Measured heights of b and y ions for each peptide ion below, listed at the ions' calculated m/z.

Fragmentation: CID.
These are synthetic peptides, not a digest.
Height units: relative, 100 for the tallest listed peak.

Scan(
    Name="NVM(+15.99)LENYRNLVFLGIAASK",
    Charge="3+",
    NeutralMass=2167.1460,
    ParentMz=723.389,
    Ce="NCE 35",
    mass=np.array([214.119, 234.145, 245.155, 305.182, 330.208, 361.154, 376.219, 403.742, 453.276, 474.238, 489.303, 518.748, 546.325, 566.840, 575.769, 603.281, 632.311, 644.890, 659.409, 681.845, 717.324, 726.422, 755.380, 783.444, 806.477, 811.922, 840.432, 847.965, 880.387, 904.507, 905.545, 978.025, 1018.630, 1027.559, 1036.488, 1132.672, 1150.531, 1263.615, 1362.683, 1451.837, 1509.752]),
    relInt=np.array([1, 2, 1, 6, 1, 5, 4, 2, 1, 2, 9, 4, 64, 1, 11, 4, 94, 7, 25, 91, 1, 1, 51, 10, 90, 60, 27, 20, 3, 33, 44, 100, 3, 1, 1, 4, 2, 2, 3, 1, 1]),
    ion=["b2+", "y2+", "y5++", "y3+", "y7++", "b3+", "y4+", "y8++", "y9++", "b4+", "y5+", "b8++", "y6+", "y11++", "b9++", "b5+", "b10++", "y12++", "y7+", "b11++", "b6+", "y13++", "b12++", "y14++", "y8+", "b13++", "b14++", "y15++", "b7+", "y16++", "y9+", "y17++", "y10+", "y18++", "b8+", "y11+", "b9+", "b10+", "b11+", "y13+", "b12+"]
)

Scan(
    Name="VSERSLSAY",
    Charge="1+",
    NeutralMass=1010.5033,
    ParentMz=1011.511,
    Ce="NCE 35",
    mass=np.array([316.150, 340.150, 453.234, 472.251, 540.266, 559.283, 672.367, 696.367, 759.400, 825.410, 830.437, 912.442]),
    relInt=np.array([1, 1, 2, 24, 2, 10, 7, 100, 13, 11, 54, 5]),
    ion=["b3+", "y3+", "y4+", "b4+", "y5+", "b5+", "b6+", "y6+", "b7+", "y7+", "b8+", "y8+"]
)

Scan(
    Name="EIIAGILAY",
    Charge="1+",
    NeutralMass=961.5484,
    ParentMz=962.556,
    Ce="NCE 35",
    mass=np.array([356.218, 366.202, 427.255, 479.286, 484.277, 536.308, 597.361, 607.345, 710.445, 720.429, 781.482, 833.513]),
    relInt=np.array([1, 1, 2, 1, 10, 3, 40, 9, 46, 5, 100, 1]),
    ion=["b3+", "y3+", "b4+", "y4+", "b5+", "y5+", "b6+", "y6+", "b7+", "y7+", "b8+", "y8+"]
)

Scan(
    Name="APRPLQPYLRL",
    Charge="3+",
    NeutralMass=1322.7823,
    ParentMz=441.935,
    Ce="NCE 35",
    mass=np.array([132.102, 169.097, 201.147, 268.171, 282.679, 288.203, 325.198, 331.205, 332.200, 380.727, 395.235, 401.287, 422.251, 462.259, 500.303, 518.801, 535.335, 564.350, 578.353, 596.851, 626.880, 661.403, 663.394, 789.462, 923.510]),
    relInt=np.array([1, 1, 1, 1, 1, 1, 1, 28, 100, 1, 1, 2, 1, 1, 1, 1, 6, 1, 1, 1, 1, 49, 13, 1, 1]),
    ion=["y1+", "b2+", "y3++", "b5++", "y4++", "y2+", "b3+", "y5++", "b6++", "b7++", "y6++", "y3+", "b4+", "b8++", "y8++", "b9++", "b5+", "y4+", "y9++", "b10++", "y10++", "y5+", "b6+", "y6+", "b8+"]
)

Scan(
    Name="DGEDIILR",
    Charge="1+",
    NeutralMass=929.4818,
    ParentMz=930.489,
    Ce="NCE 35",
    mass=np.array([288.203, 302.098, 401.287, 417.125, 514.371, 530.209, 629.398, 643.293, 756.377, 758.441, 815.462]),
    relInt=np.array([1, 1, 2, 2, 35, 3, 15, 3, 2, 2, 100]),
    ion=["y2+", "b3+", "y3+", "b4+", "y4+", "b5+", "y5+", "b6+", "b7+", "y6+", "y7+"]
)

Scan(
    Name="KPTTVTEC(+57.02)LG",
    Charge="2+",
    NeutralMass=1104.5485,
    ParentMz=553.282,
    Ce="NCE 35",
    mass=np.array([189.123, 226.155, 264.163, 327.203, 349.154, 379.208, 428.250, 459.223, 478.197, 515.766, 527.319, 579.244, 628.366, 678.313, 757.409, 779.360, 880.408, 917.440, 977.461, 1030.524]),
    relInt=np.array([10, 4, 1, 3, 17, 1, 8, 25, 7, 100, 33, 16, 14, 4, 25, 3, 3, 46, 1, 1]),
    ion=["y2+", "b2+", "b5++", "b3+", "y3+", "b7++", "b4+", "b8++", "y4+", "b9++", "b5+", "y5+", "b6+", "y6+", "b7+", "y7+", "y8+", "b8+", "y9+", "b9+"]
)

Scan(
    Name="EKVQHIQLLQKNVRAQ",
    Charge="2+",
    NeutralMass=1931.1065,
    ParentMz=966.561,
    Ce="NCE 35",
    mass=np.array([357.213, 374.215, 473.283, 485.272, 535.327, 545.324, 587.326, 599.357, 609.354, 622.331, 655.899, 673.401, 715.421, 724.428, 730.423, 735.415, 779.957, 788.458, 837.992, 843.480, 858.007, 863.473, 893.526, 902.039, 956.564, 976.557]),
    relInt=np.array([6, 16, 18, 3, 2, 1, 73, 3, 1, 23, 4, 5, 83, 51, 1, 52, 81, 50, 99, 100, 55, 27, 75, 100, 46, 14]),
    ion=["b3+", "y3+", "y4+", "b4+", "y9++", "b9++", "y5+", "y10++", "b10++", "b5+", "y11++", "b11++", "y6+", "y12++", "b12++", "b6+", "b13++", "y13++", "y14++", "y7+", "b14++", "b7+", "b15++", "y15++", "y8+", "b8+"]
)

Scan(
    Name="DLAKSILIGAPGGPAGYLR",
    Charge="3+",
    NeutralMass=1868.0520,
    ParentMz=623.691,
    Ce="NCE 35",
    mass=np.array([175.119, 226.137, 229.118, 254.648, 258.145, 288.203, 290.166, 300.155, 338.692, 367.203, 371.229, 427.771, 428.250, 444.240, 451.266, 456.282, 479.759, 491.800, 508.270, 508.288, 515.282, 540.327, 564.812, 568.837, 579.325, 597.348, 628.366, 645.874, 676.378, 681.393, 709.904, 721.412, 733.399, 741.451, 785.459, 790.421, 791.435, 820.978, 847.977, 854.535, 877.520, 887.473, 911.556, 958.510, 982.593, 1015.532, 1079.646, 1128.616, 1136.667, 1193.689]),
    relInt=np.array([1, 1, 2, 1, 1, 1, 1, 1, 3, 1, 1, 1, 2, 100, 1, 7, 3, 17, 7, 7, 1, 1, 2, 3, 1, 5, 1, 1, 8, 1, 1, 1, 5, 3, 1, 4, 3, 1, 1, 6, 1, 31, 5, 1, 30, 2, 1, 1, 1, 1]),
    ion=["y1+", "y3++", "b2+", "y4++", "b5++", "y2+", "y5++", "b3+", "y6++", "y7++", "b7++", "b8++", "b4+", "y9++", "y3+", "b9++", "y10++", "b10++", "y11++", "y4+", "b5+", "b11++", "y12++", "b12++", "y5+", "b13++", "b6+", "b14++", "y6+", "b15++", "b16++", "y15++", "y7+", "b7+", "y16++", "y8+", "b17++", "y17++", "b18++", "b8+", "y18++", "y9+", "b9+", "y10+", "b10+", "y11+", "b11+", "y12+", "b12+", "b13+"]
)

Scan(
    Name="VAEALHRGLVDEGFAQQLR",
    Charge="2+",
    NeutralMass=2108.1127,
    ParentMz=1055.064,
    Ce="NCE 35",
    mass=np.array([300.155, 371.193, 416.262, 474.275, 484.277, 532.262, 544.320, 581.322, 581.796, 615.357, 621.336, 638.338, 645.844, 666.849, 674.354, 747.889, 762.426, 777.437, 783.407, 813.429, 819.447, 834.458, 847.436, 869.971, 911.466, 947.542, 948.490, 968.008, 970.011, 1005.529, 1046.611, 1063.517, 1161.637, 1162.585, 1275.669, 1290.680, 1332.691, 1347.702, 1488.792, 1494.770, 1565.807, 1693.866, 1738.935, 1821.924, 1935.008]),
    relInt=np.array([1, 1, 1, 1, 1, 1, 2, 2, 2, 1, 4, 1, 1, 1, 1, 2, 2, 7, 3, 5, 26, 1, 4, 2, 5, 5, 100, 1, 1, 1, 30, 5, 88, 67, 2, 13, 15, 1, 1, 2, 2, 2, 1, 1, 3]),
    ion=["b3+", "b4+", "y3+", "b9++", "b5+", "y9++", "y4+", "b11++", "y10++", "y5+", "b6+", "y11++", "b12++", "y12++", "b13++", "b14++", "y6+", "b7+", "b15++", "y14++", "y7+", "b8+", "b16++", "y15++", "b17++", "b9+", "y8+", "b18++", "y17++", "y18++", "b10+", "y9+", "b11+", "y10+", "y11+", "b12+", "y12+", "b13+", "y13+", "b14+", "b15+", "b16+", "y15+", "b17+", "b18+"]
)